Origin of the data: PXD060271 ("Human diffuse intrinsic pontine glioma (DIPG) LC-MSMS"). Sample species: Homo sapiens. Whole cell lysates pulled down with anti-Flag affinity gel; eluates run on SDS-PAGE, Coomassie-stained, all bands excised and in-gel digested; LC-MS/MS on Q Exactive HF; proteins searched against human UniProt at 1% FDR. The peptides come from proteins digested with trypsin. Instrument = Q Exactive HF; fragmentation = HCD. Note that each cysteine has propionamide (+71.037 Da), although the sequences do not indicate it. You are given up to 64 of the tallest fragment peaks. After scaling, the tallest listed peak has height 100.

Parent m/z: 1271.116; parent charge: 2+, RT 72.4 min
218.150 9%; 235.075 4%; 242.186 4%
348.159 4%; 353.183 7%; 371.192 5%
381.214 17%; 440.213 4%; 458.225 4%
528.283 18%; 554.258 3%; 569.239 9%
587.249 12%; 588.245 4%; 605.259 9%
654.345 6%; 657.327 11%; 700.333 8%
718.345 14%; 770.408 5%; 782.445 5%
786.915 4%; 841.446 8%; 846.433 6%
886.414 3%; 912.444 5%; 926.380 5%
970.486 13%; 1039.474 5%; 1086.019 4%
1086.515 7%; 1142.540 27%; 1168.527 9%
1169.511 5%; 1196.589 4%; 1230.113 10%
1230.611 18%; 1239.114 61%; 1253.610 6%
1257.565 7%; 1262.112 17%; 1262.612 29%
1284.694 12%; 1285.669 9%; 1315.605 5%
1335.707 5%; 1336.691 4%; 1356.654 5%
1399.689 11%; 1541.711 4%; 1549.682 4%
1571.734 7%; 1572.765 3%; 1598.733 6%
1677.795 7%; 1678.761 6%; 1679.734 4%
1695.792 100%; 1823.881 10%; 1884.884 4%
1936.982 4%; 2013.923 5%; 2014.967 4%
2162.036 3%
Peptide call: ELQSM(ox)LKPGGQVDGDEALEFYAK (99%)
Modified residues: oxidation on M5
Calculated monoisotopic mass: 2540.2105 Da
Bonds covered: 16 of 22
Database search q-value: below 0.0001
From protein: Inositol 1,4,5-trisphosphate-gated calcium channel ITPR1 (ITPR1, Q14643)
Location: 2177-2199
Taxon: Homo sapiens
Residues whose order the peaks leave open: E1-Q3, G10-V12, G14-D15, A22-K23
Assignments:
218.150 9% "y2"; 235.075 4% "SM(ox) internal"; 242.186 4% "LK internal"
348.159 4% "SM(ox)L internal"; 353.183 7% "b3-H2O"; 371.192 5% "b3"
381.214 17% "y3"; 440.213 4% "b4-H2O"; 458.225 4% "b4"
528.283 18% "y4"; 554.258 3% "PGGQVD internal"; 569.239 9% "?"
587.249 12% "b5-H2O"; 588.245 4% "?"; 605.259 9% "b5"
654.345 6% "b6-CH4SO"; 657.327 11% "y5"; 700.333 8% "b6-H2O"
718.345 14% "b6"; 770.408 5% "y6"; 782.445 5% "b7-CH4SO"
786.915 4% "?"; 841.446 8% "y7"; 846.433 6% "b7"
886.414 3% "b17(2+)"; 912.444 5% "y17(2+)"; 926.380 5% "?"
970.486 13% "y8"; 1039.474 5% "?"; 1086.019 4% "y20(2+)"
1086.515 7% "y20(2+) 13C"; 1142.540 27% "y10"; 1168.527 9% "?"
1169.511 5% "?"; 1196.589 4% "?"; 1230.113 10% "?"
1230.611 18% "?"; 1239.114 61% "precursor-CH4SO(2+)"; 1253.610 6% "?"
1257.565 7% "y11"; 1262.112 17% "precursor-H2O(2+)"; 1262.612 29% "precursor-NH3(2+)"
1284.694 12% "?"; 1285.669 9% "?"; 1315.605 5% "?"
1335.707 5% "?"; 1336.691 4% "?"; 1356.654 5% "?"
1399.689 11% "b13"; 1541.711 4% "y14"; 1549.682 4% "?"
1571.734 7% "b15"; 1572.765 3% "?"; 1598.733 6% "y15"
1677.795 7% "?"; 1678.761 6% "y16-NH3"; 1679.734 4% "?"
1695.792 100% "y16"; 1823.881 10% "y17"; 1884.884 4% "b18"
1936.982 4% "y18"; 2013.923 5% "b19"; 2014.967 4% "?"
2162.036 3% "?"